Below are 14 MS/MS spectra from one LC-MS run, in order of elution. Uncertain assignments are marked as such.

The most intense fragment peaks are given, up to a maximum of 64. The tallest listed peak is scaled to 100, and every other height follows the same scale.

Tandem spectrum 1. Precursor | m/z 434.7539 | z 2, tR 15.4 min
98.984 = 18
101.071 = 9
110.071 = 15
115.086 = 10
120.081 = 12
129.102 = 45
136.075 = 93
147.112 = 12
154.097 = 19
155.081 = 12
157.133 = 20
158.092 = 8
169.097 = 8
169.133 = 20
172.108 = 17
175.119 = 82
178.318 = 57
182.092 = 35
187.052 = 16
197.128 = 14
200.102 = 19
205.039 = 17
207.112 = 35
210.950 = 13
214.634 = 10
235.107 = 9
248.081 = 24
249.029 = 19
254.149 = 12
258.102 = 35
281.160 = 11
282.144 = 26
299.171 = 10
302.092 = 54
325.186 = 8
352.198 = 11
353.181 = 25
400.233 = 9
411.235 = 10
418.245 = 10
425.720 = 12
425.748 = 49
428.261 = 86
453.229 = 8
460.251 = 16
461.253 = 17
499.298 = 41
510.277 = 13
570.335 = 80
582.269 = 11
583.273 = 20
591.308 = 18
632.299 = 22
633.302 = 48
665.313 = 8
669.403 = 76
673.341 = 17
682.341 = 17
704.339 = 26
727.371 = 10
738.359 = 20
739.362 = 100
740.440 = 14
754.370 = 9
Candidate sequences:
1. QAVAAPVGR (99%)
Chemical formula: C37H65N13O11 | Intensity explained: 39% | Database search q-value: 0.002
Explained peaks: y1 175.119; y4 428.261; y4++ 214.634; y5 499.298; y6 570.335; y7 669.403; y8 740.440; b2 200.102; b3 299.171; y1-NH3 158.092; y4-NH3 411.235; b2-H2O 182.092; b3-H2O 281.160; b3-NH3 282.144; b4-H2O 352.198; b4-NH3 353.181; a1 101.071; a2 172.108; precursor-H2O++ 425.748; internal-PVG 254.149; internal-APVG 325.186

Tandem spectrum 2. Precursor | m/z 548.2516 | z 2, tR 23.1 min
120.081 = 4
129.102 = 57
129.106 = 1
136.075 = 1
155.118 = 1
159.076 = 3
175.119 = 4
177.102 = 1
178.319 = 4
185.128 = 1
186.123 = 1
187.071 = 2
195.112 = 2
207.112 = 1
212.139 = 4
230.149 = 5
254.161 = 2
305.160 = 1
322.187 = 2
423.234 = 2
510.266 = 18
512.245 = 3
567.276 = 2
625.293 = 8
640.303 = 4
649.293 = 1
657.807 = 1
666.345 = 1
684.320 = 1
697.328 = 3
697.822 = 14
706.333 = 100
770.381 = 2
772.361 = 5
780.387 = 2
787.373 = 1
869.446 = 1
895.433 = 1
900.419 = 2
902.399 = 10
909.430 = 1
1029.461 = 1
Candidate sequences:
1. DAENVDAAYK (70%)
2. DAENVEGAYK (15%)
Explained peaks (first sequence): y5 567.276; y6 666.345; y7 780.387; y8 909.430; b2 187.071; y1-H2O 129.102; a2 159.076; imm. Y 136.075

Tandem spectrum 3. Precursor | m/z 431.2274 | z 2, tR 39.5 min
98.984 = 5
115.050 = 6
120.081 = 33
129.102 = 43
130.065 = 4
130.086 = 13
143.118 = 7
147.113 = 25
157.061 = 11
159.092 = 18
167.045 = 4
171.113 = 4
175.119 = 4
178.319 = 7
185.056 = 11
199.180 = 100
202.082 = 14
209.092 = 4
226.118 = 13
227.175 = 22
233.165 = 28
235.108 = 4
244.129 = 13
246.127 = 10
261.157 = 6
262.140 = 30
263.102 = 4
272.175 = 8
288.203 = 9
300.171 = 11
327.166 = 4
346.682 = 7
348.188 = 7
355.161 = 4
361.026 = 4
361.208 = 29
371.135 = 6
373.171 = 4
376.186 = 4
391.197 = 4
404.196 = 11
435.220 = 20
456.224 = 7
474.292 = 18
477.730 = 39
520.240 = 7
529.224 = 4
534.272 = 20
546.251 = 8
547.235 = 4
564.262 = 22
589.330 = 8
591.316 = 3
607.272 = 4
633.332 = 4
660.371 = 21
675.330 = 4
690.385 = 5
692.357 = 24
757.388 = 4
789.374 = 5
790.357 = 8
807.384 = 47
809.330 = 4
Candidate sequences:
1. SNWLVDK (99%)
Chemical formula: C39H60N10O12 | Intensity explained: 29% | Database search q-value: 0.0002
Explained peaks: y1 147.113; y2 262.140; y3 361.208; y4 474.292; y5 660.371; b2 202.082; y1-H2O 129.102; y1-NH3 130.086; y2-H2O 244.129; y6-NH3 757.388; b2-NH3 185.056; b3-NH3 371.135; imm. W 159.092
Apparently also in the isolation window: LIIFDKESSNK/3 at m/z 431.91, with b2 227.175; y2 261.157; y3 348.188; y4 435.220; y5 564.262; y6 692.357; y7 807.384

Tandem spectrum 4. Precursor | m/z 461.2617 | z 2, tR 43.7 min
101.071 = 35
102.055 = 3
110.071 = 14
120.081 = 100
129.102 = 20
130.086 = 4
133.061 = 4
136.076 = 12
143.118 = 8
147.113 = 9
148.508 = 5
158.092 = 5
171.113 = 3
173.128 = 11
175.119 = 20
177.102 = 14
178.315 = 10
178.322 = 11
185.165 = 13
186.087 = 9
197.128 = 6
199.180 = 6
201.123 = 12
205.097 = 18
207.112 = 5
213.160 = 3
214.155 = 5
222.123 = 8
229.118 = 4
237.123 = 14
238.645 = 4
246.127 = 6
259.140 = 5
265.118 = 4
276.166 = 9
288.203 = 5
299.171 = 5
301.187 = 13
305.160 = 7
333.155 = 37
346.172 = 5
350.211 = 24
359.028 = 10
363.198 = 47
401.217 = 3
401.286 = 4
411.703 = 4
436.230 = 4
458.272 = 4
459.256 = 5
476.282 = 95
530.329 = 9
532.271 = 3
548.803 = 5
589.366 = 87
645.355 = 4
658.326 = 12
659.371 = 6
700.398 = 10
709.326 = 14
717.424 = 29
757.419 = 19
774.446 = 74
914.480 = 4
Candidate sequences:
1. FGQILSTR (75%)
2. FGQLLSTR (25%)
Explained peaks (first sequence): y1 175.119; y2 276.166; y3 363.198; y4 476.282; y4++ 238.645; y5 589.366; y6 717.424; y7 774.446; b2 205.097; b3 333.155; y1-NH3 158.092; y2-NH3 259.140; y3-NH3 346.172; y4-H2O 458.272; y4-NH3 459.256; y6-NH3 700.398; y6-H2O++ 350.211; y7-NH3 757.419; a2 177.102; a3 305.160; internal-LS-CO 173.128; internal-GQ 186.087; internal-LS 201.123; internal-GQI 299.171; imm. Q 101.071; imm. F 120.081

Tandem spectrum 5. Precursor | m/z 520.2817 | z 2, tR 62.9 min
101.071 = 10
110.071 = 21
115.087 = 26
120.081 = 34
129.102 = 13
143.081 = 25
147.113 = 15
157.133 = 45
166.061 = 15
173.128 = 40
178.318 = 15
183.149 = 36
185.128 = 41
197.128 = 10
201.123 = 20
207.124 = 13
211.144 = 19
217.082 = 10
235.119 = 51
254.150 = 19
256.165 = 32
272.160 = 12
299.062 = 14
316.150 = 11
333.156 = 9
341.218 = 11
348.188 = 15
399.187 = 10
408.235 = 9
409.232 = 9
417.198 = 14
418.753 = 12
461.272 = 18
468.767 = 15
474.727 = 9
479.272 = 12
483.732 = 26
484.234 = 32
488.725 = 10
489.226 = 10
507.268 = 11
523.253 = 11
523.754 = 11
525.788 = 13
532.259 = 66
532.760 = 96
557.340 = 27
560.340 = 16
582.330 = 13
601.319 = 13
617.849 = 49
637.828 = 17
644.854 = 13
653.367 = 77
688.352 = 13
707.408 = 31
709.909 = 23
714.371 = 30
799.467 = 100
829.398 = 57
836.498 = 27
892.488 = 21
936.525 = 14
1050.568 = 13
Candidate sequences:
1. FGQFVLSGGK (90%)
Chemical formula: C49H74N12O13 | Intensity explained: 13% | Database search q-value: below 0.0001
Explained peaks: y1 147.113; y4 348.188; y5 461.272; y6 560.340; y7 707.408; y9 892.488; b3 333.156; y1-H2O 129.102; y6-NH3++ 272.160; y8-H2O++ 409.232; imm. Q 101.071; imm. F 120.081

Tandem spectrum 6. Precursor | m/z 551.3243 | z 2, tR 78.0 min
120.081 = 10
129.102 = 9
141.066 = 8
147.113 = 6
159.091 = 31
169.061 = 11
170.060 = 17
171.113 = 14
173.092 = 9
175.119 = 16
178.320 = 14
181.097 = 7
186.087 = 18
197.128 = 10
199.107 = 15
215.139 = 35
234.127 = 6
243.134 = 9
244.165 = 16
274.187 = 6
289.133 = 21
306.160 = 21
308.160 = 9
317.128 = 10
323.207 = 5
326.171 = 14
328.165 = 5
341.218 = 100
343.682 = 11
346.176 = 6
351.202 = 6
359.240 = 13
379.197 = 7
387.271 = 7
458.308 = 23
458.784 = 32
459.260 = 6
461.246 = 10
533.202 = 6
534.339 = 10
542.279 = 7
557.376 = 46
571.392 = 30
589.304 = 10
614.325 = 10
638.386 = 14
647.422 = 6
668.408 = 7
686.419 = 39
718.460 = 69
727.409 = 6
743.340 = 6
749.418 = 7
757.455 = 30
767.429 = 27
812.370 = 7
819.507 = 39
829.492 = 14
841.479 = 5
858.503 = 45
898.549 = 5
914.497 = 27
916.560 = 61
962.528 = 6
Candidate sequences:
1. ANPTFLVIAR (99%)
Chemical formula: C51H84N14O13 | Intensity explained: 31% | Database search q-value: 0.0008
Explained peaks: y1 175.119; y3 359.240; y4 458.308; y5 571.392; y6 718.460; y7 819.507; y8 916.560; y8++ 458.784; b2 186.087; y8-H2O 898.549; b2-NH3 169.061; internal-PTF-H2O 328.165; internal-PTF 346.176; internal-PTFL 459.260; imm. F 120.081

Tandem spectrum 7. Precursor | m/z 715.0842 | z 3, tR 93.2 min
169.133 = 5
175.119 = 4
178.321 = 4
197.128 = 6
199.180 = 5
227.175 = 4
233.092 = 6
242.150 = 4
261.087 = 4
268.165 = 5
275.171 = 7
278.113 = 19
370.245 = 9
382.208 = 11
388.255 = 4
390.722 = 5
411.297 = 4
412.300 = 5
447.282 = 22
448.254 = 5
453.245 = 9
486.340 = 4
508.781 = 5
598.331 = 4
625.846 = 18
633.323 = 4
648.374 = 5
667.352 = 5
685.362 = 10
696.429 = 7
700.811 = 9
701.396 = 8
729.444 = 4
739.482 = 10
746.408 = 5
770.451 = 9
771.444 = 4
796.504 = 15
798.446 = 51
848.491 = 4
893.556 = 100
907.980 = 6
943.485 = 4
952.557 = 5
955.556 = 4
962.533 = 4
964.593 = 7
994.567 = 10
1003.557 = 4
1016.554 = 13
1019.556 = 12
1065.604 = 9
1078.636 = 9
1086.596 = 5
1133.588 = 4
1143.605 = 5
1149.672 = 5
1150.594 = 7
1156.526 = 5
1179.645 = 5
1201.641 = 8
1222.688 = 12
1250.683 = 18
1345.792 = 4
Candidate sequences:
1. RELAQSLPVANAPGPGVIVVR (99%)
Chemical formula: C95H163N29O27 | Intensity explained: 66% | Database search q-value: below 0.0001
Explained peaks: y1 175.119; y4 486.340; y7 739.482; y7++ 370.245; y8 796.504; y9 893.556; y9++ 447.282; y10 964.593; y11 1078.636; y12 1149.672; y14 1345.792; b5 598.331; b6 685.362; b7 798.446; b8++ 448.254; b9 994.567; b10 1065.604; b11 1179.645; b12 1250.683; b12++ 625.846; b3-NH3 382.208; b4-NH3 453.245; b6-H2O 667.352; b7-H2O++ 390.722; a7 770.451; a12 1222.688; internal-PV-CO 169.133; internal-PV 197.128; internal-PVA 268.165; internal-VIVV 411.297
Apparently also in the isolation window: YNMGNSLLM[+15.9949]IGAK/2 at m/z 714.35, with y3 275.171; b2 278.113; y4 388.255; y6 648.374; y8 848.491; y9 962.533; y10 1019.556; y11 1150.594

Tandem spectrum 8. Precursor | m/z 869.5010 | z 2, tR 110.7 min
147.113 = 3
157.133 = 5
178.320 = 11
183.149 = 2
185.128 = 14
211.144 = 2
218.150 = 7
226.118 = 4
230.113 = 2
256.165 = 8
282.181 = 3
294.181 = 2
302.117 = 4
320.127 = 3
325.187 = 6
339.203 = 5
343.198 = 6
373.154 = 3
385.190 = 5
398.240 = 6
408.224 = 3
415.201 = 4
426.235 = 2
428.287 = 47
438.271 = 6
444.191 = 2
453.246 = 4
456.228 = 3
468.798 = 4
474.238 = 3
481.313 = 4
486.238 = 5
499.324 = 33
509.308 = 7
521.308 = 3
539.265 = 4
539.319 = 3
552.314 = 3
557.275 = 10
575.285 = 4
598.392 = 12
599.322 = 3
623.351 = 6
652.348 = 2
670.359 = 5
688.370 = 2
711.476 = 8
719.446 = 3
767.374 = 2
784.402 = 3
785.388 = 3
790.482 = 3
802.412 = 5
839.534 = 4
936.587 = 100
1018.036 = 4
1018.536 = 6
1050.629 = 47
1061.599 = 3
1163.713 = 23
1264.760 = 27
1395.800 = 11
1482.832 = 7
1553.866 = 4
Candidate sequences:
1. LAASMTLNPQLVAPIAK (99%)
Chemical formula: C78H136N20O22S | Intensity explained: 83% | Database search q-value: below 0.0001
Explained peaks: y1 147.113; y2 218.150; y4 428.287; y5 499.324; y6 598.392; y7 711.476; y8 839.534; y9 936.587; y9++ 468.798; y10 1050.629; y11 1163.713; y12 1264.760; y13 1395.800; y14 1482.832; y15 1553.866; b2 185.128; b3 256.165; b4 343.198; b5 474.238; b6 575.285; b7 688.370; b8 802.412; b4-H2O 325.187; b5-H2O 456.228; b6-H2O 557.275; b7-H2O 670.359; b8-H2O 784.402; b8-NH3 785.388; a2 157.133; internal-PI-CO 183.149; internal-PI 211.144; internal-PQ 226.118; internal-AAS 230.113; internal-API 282.181; internal-SMT-H2O 302.117; internal-SMT 320.127; internal-PQL 339.203; internal-TLNP 426.235; internal-PQLV 438.271; internal-LNPQ 453.246; internal-PQLVA 509.308

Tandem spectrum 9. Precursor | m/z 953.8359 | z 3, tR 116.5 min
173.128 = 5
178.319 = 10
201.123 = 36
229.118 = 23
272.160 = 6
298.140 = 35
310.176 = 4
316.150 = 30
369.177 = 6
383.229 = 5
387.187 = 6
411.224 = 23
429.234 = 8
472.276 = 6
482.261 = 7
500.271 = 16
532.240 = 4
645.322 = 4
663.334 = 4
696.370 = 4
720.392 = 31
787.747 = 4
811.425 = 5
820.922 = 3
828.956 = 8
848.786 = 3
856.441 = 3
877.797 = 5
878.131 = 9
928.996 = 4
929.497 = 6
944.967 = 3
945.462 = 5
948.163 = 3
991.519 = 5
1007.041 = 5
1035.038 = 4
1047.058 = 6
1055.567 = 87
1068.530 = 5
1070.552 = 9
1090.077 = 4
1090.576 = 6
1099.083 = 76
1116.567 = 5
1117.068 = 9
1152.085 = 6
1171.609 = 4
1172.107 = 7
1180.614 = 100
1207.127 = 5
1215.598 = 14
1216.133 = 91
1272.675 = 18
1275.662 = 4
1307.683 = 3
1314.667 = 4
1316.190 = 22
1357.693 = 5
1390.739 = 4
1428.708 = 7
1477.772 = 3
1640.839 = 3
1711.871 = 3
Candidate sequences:
1. DLSLAYSPGVAEPVREIARDPELAYK (90%)
Chemical formula: C128H203N33O41 | Intensity explained: 84% | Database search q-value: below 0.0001
Explained peaks: y2 310.176; y6 720.392; y8 991.519; y14++ 828.956; y16++ 928.996; y18++ 1007.041; y19++ 1055.567; y20++ 1099.083; y21++ 1180.614; y22++ 1216.133; y23++ 1272.675; y23+++ 848.786; y24++ 1316.190; y24+++ 877.797; b2 229.118; b3 316.150; b4 429.234; b5 500.271; b6 663.334; b20++ 1070.552; b24++ 1275.662; y19-NH3++ 1047.058; y20-H2O++ 1090.077; y20-NH3++ 1090.576; y21-H2O++ 1171.609; y21-NH3++ 1172.107; y22-H2O++ 1207.127; y24-NH3++ 1307.683; b3-H2O 298.140; b4-H2O 411.224; b5-H2O 482.261; b6-H2O 645.322; a2 201.123; a5 472.276; precursor-NH3+++ 948.163; internal-SLA 272.160; y24+++ M+1 878.131; y16++ M+1 929.497

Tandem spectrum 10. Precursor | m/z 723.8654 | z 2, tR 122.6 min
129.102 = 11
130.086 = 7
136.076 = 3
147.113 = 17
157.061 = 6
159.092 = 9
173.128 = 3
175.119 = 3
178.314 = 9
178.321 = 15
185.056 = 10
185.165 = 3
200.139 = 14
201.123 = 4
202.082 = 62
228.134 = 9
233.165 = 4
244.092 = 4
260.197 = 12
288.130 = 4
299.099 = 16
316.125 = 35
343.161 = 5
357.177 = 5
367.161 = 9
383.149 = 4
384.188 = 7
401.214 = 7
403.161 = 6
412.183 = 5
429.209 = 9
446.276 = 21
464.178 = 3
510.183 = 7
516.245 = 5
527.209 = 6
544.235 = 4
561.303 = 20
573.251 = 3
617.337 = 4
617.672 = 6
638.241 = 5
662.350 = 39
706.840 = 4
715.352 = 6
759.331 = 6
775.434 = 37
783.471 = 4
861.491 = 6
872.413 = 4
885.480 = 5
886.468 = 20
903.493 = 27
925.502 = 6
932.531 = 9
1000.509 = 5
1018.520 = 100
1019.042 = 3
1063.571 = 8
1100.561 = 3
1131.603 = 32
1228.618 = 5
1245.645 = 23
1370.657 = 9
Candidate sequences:
1. SNNLDQLTDWLK (99%)
Chemical formula: C63H99N17O22 | Intensity explained: 78% | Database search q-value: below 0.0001
Explained peaks: y1 147.113; y2 260.197; y3 446.276; y4 561.303; y5 662.350; y6 775.434; y7 903.493; y8 1018.520; y9 1131.603; y10 1245.645; b2 202.082; b3 316.125; b4 429.209; b5 544.235; y1-H2O 129.102; y1-NH3 130.086; y7-H2O 885.480; y7-NH3 886.468; y8-H2O 1000.509; y10-NH3 1228.618; b2-NH3 185.056; b3-NH3 299.099; b4-NH3 412.183; b5-NH3 527.209; a3 288.130; a4 401.214; a5 516.245; precursor-NH3++ 715.352; internal-NL-CO 200.139; internal-NL 228.134; internal-DQ 244.092; internal-NLD 343.161; internal-LDQ 357.177; internal-TDW 403.161; imm. W 159.092

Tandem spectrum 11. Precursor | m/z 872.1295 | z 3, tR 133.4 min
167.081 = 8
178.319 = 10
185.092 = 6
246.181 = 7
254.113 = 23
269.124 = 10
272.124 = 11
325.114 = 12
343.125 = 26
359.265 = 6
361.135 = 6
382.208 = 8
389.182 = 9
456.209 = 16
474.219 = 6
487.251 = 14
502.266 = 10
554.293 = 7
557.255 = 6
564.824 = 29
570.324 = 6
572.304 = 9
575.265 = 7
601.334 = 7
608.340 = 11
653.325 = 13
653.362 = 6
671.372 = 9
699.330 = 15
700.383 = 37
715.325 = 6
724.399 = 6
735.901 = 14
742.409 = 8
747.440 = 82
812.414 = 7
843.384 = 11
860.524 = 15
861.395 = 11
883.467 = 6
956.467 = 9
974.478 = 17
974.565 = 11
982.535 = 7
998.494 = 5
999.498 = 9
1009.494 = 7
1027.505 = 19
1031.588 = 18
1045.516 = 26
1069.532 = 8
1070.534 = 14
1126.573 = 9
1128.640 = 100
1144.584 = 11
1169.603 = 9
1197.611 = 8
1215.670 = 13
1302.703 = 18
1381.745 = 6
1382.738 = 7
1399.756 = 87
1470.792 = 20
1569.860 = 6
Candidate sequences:
1. DGSTITGTQLAVAPSSPGNLPYQLVK (99%)
Chemical formula: C115H188N30O39 | Intensity explained: 81% | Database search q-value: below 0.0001
Explained peaks: y2 246.181; y3 359.265; y6 747.440; y7 860.524; y8 974.565; y9 1031.588; y10 1128.640; y10++ 564.824; y11 1215.670; y11++ 608.340; y12 1302.703; y13 1399.756; y13++ 700.383; y14 1470.792; y14++ 735.901; y15 1569.860; b4 361.135; b5 474.219; b6 575.265; b9 861.395; b10 974.478; b11 1045.516; b12 1144.584; y13-H2O 1381.745; y13-NH3 1382.738; b4-H2O 343.125; b5-H2O 456.209; b6-H2O 557.255; b8-H2O 715.325; b9-H2O 843.384; b10-H2O 956.467; b11-H2O 1027.505; b12-H2O 1126.573; b13-H2O 1197.611; internal-PS-H2O 167.081; internal-PS 185.092; internal-PSS-H2O 254.113; internal-PGN 269.124; internal-PSS 272.124; internal-PGNL 382.208; internal-PYQ 389.182; internal-LPYQ 502.266; internal-PYQLV 601.334
Apparently also in the isolation window: M[+15.9949]PESLVAWLPDPDGAK/2 at m/z 871.43, with y5 487.251; y7 699.330; y8 812.414; y9 998.494; y10 1069.532

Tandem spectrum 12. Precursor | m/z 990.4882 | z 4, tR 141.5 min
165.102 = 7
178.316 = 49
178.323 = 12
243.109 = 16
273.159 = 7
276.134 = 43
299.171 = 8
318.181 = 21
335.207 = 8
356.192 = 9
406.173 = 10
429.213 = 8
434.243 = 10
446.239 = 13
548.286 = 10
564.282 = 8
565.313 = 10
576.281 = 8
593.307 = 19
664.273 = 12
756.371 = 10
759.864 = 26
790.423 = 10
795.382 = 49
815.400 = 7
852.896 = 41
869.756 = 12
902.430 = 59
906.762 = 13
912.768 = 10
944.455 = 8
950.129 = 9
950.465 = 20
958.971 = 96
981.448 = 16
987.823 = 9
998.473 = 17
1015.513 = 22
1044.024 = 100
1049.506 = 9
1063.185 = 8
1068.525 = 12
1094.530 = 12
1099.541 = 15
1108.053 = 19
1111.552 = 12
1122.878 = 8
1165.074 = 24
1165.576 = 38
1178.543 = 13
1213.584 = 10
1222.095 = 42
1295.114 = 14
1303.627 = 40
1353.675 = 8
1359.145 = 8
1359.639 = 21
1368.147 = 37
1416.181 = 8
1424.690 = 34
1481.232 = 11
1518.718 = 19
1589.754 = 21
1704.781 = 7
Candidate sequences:
1. GLFQFYGNALLEYNNQGIIVDAPKDESGDRAEVGMK (99%)
Chemical formula: C175H268N46O57S | Intensity explained: 87% | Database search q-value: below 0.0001
Explained peaks: y4 434.243; y7 790.423; y10 1049.506; y11 1178.543; y14 1518.718; y14++ 759.864; y15 1589.754; y15++ 795.382; y16 1704.781; y16++ 852.896; y17++ 902.430; y18++ 958.971; y19++ 1015.513; y20++ 1044.024; y21++ 1108.053; y22++ 1165.074; y23++ 1222.095; y24++ 1303.627; y25++ 1368.147; y26++ 1424.690; y26+++ 950.129; y27++ 1481.232; y27+++ 987.823; y30+++ 1068.525; y31+++ 1122.878; b3 318.181; b4 446.239; b5 593.307; b6 756.371; b9 998.473; b10 1111.552; b12 1353.675; y9-H2O 944.455; y18-NH3++ 950.465; y21-NH3++ 1099.541; y23-NH3++ 1213.584; y24-NH3++ 1295.114; y25-H2O++ 1359.145; y25-NH3++ 1359.639; y26-NH3++ 1416.181; b4-NH3 429.213; b5-NH3 576.281; b9-NH3 981.448; b10-NH3 1094.530; a5 565.313; internal-NQ 243.109; internal-FQ 276.134; internal-NAL 299.171; internal-GNAL 356.192; internal-YGNA 406.173; y22++ M+1 1165.576

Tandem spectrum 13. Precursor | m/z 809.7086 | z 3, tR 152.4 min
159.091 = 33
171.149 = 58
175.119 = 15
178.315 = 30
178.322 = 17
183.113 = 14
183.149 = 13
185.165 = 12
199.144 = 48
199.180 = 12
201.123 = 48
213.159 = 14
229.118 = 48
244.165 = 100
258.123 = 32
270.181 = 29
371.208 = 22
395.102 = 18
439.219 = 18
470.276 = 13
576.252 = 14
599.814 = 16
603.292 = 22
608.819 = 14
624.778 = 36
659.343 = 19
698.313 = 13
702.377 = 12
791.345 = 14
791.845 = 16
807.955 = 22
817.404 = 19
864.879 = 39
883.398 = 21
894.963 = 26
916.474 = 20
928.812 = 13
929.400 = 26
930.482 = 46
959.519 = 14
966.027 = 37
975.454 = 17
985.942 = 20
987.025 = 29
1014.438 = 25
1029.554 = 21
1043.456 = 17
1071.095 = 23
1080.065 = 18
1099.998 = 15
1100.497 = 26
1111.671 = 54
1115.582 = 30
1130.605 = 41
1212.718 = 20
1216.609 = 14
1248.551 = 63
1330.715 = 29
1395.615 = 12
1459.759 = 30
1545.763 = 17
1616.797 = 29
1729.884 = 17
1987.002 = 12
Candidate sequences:
1. EVLDLEFGEFPHMTFEEAMR (99%)
Chemical formula: C109H159N25O34S2 | Intensity explained: 30% | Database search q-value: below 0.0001
Explained peaks: y1 175.119; y7 883.398; y8 1014.438; y9++ 576.252; y10 1248.551; y10++ 624.778; y11 1395.615; y11++ 698.313; y13++ 791.345; y14++ 864.879; y15++ 929.400; y16++ 985.942; y17++ 1043.456; y18++ 1099.998; b2 229.118; b4-H2O 439.219; a2 201.123; y13++ M+1 791.845; y18++ M+1 1100.497
Apparently also in the isolation window: VVAWLASEIESLTLVDTNKDPK/3 at m/z 810.10, with b2 199.144; y2 244.165; b3 270.181; y6 702.377; y7 817.404; y8 916.474; y9 1029.554; y10 1130.605; y12 1330.715; y13 1459.759

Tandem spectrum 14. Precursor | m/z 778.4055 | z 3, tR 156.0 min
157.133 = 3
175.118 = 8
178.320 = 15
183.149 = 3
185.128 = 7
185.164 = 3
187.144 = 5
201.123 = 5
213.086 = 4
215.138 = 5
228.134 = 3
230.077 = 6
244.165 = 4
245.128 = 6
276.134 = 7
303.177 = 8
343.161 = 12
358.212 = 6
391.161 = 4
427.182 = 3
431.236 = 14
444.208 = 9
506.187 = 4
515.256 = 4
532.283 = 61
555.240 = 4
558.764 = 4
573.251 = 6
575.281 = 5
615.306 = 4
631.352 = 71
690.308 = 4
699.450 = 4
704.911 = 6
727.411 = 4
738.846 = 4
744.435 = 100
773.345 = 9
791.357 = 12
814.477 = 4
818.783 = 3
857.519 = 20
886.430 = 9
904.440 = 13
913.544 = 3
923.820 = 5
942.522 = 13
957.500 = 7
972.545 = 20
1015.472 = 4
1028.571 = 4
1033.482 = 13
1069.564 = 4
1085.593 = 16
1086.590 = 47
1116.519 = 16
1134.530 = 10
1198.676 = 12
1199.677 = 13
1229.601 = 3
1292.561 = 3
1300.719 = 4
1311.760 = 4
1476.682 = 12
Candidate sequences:
1. LAFQDDTIETLNDILVTQQR (99%)
Chemical formula: C101H165N27O36 | Intensity explained: 79% | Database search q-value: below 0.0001
Explained peaks: y1 175.118; y2 303.177; y3 431.236; y4 532.283; y5 631.352; y6 744.435; y7 857.519; y8 972.545; y9 1086.590; y10 1199.677; y11 1300.719; b2 185.128; b5 575.281; b6 690.308; b7 791.357; b8 904.440; b9 1033.482; b10 1134.530; b13 1476.682; y4-NH3 515.256; y6-NH3 727.411; y9-NH3 1069.564; b7-H2O 773.345; b8-H2O 886.430; b9-H2O 1015.472; b10-H2O 1116.519; b11-H2O 1229.601; a2 157.133; internal-TI-CO 187.144; internal-VT 201.123; internal-TI 215.138; internal-LN 228.134; internal-ND 230.077; internal-FQ 276.134; internal-LND 343.161; internal-FQD 391.161; internal-TLND 444.208; internal-FQDD 506.187
Apparently also in the isolation window: FPIIGDVDGLGLALR/2 at m/z 778.45, with b2 245.128; b3 358.212; y7 699.450; y8 814.477; y9 913.544; y10 1028.571; y11 1085.593; y12 1198.676; y13 1311.760

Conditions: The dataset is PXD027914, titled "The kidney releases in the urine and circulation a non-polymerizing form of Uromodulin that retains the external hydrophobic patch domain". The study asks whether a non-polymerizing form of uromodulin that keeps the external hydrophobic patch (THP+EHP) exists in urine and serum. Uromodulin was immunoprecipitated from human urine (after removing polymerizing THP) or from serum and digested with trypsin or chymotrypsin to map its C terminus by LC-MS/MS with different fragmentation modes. Sample conditions: organism: Homo sapiens; method: Orbitrap Fusion Lumos, trypsin digest, EThcD. The digesting enzyme was trypsin. Fragmentation was done with HCD.